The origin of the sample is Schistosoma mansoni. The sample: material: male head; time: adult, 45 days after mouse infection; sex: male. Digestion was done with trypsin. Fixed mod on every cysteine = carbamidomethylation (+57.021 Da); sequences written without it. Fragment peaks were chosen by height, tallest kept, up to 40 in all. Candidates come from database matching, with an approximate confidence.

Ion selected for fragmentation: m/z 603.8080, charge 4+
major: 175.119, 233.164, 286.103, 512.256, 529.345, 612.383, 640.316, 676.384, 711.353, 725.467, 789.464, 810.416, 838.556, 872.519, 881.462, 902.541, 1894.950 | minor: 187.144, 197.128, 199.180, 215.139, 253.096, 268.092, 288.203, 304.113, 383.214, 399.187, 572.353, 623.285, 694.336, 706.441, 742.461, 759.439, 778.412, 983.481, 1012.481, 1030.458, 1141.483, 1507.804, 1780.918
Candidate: LFQENSWLRDELAVAQEAHR [confident]
Elemental formula: C106H162N32O33
Calculated mass: 2411.1982 Da
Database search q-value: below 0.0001
Order not shown by the fragments: L1-E4, S6-W7, L8-L12, A18-H19
Matched peaks: 175.12 is y1, 233.16 is a2, 383.21 is y3, 512.26 is y4, 623.29 is y5-NH3, 640.32 is y5, 711.35 is y6, 810.42 is y7, 881.46 is y8, 1507.80 is y13, 1780.92 is y15, 1894.95 is y16